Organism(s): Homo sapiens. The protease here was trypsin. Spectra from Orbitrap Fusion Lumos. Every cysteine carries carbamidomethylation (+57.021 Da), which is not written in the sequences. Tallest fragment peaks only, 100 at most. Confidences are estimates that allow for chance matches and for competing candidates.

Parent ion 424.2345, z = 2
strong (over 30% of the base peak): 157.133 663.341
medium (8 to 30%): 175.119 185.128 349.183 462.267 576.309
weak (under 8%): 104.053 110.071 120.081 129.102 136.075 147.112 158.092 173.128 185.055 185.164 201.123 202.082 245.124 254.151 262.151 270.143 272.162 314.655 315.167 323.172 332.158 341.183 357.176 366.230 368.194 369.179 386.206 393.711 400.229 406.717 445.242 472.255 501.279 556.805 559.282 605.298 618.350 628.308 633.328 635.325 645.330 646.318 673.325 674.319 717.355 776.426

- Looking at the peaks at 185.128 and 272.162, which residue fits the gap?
  The distance between the peaks is 87.034, which fits the residue mass of serine (S), 87.032.

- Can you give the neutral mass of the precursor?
  The value is 846.454 Da, the product of (m/z − 1.00728) and 2.

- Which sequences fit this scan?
  ALSNLSSR (high, 99%)

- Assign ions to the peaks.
  157.133 = a2 | 158.092 = y1-NH3 | 173.128 = int. LS-CO | 175.119 = y1 | 185.128 = b2 | 201.123 = int. LS | 202.082 = int. SN | 245.124 = y2-NH3 | 254.151 = b3-H2O | 262.151 = y2 | 272.162 = b3 | 315.167 = int. LSN | 323.172 = y6-H2O++ | 332.158 = y3-NH3 | 349.183 = y3 | 368.194 = b4-H2O | 369.179 = b4-NH3 | 386.206 = b4 | 445.242 = y4-NH3 | 462.267 = y4 | 559.282 = y5-NH3 | 576.309 = y5 | 645.330 = y6-H2O | 646.318 = y6-NH3 | 663.341 = y6 | 776.426 = y7

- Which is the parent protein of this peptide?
  Phosphatidate cytidylyltransferase 2 (CDS2, O95674), residues 58 to 65.

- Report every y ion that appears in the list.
  y1, y2, y3, y4, y5, y6 and y7.

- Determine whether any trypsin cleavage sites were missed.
  It has none.